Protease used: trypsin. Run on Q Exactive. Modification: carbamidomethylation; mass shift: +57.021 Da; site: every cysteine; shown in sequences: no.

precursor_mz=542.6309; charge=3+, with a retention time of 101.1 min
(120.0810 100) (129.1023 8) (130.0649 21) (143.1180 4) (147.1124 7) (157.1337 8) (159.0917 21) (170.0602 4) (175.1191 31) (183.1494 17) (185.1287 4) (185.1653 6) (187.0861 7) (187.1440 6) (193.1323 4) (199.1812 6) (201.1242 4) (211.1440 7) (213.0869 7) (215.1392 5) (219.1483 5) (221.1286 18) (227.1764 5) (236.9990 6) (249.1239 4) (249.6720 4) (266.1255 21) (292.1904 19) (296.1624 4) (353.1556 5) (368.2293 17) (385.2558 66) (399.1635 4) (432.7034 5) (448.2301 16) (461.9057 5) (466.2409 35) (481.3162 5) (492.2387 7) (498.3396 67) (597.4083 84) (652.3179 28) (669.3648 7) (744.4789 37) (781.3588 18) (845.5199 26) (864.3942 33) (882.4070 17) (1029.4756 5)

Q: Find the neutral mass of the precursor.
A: 1624.871 Da [(m/z − 1.00728) × 3].

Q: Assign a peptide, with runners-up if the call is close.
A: {"HQSIWETFVLPIR": "confident, 99%"}

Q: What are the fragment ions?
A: 120.0810 imm(F); 159.0917 imm(W); 175.1191 y(1); 183.1494 int(LP-28); 193.1323 y(3)^2+; 201.1242 int(SI); 211.1440 int(LP); 221.1286 int(TF-28); 249.1239 int(TF); 249.6720 y(4)^2+; 266.1255 b(2); 353.1556 b(3); 368.2293 y(3)-17; 385.2558 y(3); 432.7034 b(7)-18^2+; 448.2301 b(4)-18; 466.2409 b(4); 481.3162 y(4)-17; 498.3396 y(4); 597.4083 y(5); 652.3179 b(5); 744.4789 y(6); 781.3588 b(6); 845.5199 y(7); 864.3942 b(7)-18; 882.4070 b(7); 1029.4756 b(8)